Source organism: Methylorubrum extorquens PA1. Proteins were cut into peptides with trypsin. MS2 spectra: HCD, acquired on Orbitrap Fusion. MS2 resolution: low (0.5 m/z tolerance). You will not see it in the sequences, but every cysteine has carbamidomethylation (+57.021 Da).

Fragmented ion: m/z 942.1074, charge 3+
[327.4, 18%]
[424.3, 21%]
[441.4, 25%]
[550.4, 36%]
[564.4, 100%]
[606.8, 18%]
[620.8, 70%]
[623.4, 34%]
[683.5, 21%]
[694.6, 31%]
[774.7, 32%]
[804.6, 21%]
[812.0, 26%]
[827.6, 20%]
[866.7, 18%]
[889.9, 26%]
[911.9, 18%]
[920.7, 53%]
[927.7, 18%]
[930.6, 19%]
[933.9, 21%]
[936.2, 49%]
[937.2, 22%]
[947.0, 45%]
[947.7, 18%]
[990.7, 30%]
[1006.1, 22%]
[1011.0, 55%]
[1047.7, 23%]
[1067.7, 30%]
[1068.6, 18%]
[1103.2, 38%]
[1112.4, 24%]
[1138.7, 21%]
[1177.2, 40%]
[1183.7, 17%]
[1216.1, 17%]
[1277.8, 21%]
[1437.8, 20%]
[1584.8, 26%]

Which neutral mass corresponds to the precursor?
With 1.00728 as the proton mass, (m/z − 1.00728) × 3 = 2823.300 Da.

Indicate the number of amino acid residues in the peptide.
It contains 24 residues.

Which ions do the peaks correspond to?
y9 1047.7, y11 +TE 1277.8, y12 +C 1437.8, y13 +F 1584.8, b9 990.7, b10^2+ +H 564.4, b11^2+ +I 620.8, b12^2+ +F 694.6, b13^2+ +C 774.7, b14^3+ +T 550.4, b16^2+ +ED 947.0, b18^2+ +QL 1067.7, b19^2+ +A 1103.2, b20^2+ +A 1138.7, y7 or b7 804.6, y17^2+ or b17^2+ 1011.0, precursor-H2O^3+ 936.2

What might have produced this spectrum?
VRGFTQDDAHIFCTEDQLAAECLK
How sure: very high, 99%

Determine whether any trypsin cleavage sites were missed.
Uncut after R2; total 1.

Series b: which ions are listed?
b9, b10, b11, b12, b13, b14, b16, b18, b19 and b20.

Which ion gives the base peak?
m/z 564.4 is assigned as b10^2+, that is, the first 10 residues (VRGFTQDDAH), charge 2+.

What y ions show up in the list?
y9, y11, y12 and y13.